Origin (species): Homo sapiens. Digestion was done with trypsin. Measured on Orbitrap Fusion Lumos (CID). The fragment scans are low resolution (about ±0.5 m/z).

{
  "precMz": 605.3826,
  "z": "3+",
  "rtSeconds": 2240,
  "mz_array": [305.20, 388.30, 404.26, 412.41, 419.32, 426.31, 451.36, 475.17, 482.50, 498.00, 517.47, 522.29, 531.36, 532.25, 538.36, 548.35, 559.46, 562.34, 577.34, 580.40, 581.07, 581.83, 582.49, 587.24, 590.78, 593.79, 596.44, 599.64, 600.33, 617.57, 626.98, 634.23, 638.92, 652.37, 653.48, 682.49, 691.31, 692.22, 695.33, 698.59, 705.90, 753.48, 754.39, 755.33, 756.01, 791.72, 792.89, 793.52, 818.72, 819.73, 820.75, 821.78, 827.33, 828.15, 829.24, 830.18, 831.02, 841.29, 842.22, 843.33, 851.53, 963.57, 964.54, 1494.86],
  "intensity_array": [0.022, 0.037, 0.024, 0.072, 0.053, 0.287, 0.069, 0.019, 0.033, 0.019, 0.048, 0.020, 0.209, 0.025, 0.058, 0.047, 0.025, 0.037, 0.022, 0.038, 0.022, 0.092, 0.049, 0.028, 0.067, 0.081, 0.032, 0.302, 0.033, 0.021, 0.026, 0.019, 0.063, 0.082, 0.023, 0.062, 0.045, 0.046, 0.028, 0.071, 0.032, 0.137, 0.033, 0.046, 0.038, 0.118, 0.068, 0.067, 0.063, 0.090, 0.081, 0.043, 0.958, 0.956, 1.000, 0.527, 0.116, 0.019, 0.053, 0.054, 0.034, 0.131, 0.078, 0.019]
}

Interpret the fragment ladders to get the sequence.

Precursor: m/z 605.3826; charge: 3+; neutral mass: 1813.126 Da.

We read the y series from the C-terminus, starting from water plus a proton (19.018):
y1 451.36: +432.34 = K(+304.21)
y2 538.36: +87.00 = S
y3 652.37: +114.01 = N
y4 753.48: +101.11 = T
y6 963.57: +210.09 = perhaps L/I + P (order unknown)
What remains between the final y ion and the whole peptide (MH+)? 850.56 = perhaps K(+304.21) + N, after taking off the terminal +304.21 (order unknown)

The b series goes from the N-terminus, and its starting value is a proton (1.007):
b1 419.32: +418.31 = N with the terminal +304.21
b2 851.53: +432.21 = K(+304.21)

From these steps alone: (+304.21)-NK(+304.21)[gap 210.09]TNSK(+304.21).

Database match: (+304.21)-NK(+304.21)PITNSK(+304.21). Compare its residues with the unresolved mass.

210.09 = PI (calculated 210.137)
Calculated mass 1813.124 Da; observed 1813.126 Da.

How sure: 0.99
Annotated peaks: y1+ at 451.36, y2+ at 538.36, y3+ at 652.37, y4+ at 753.48, y6+ at 963.57, y6++ at 482.50, y7++ at 698.59, b1+ at 419.32, b2+ at 851.53, b2++ at 426.31, b4++ at 531.36, b5++ at 581.83, b6++ at 638.92, b7++ at 682.49, precursor-H2O+++ at 599.64, y3+ isotope at 653.48, y4+ isotope at 754.39, y6+ isotope at 964.54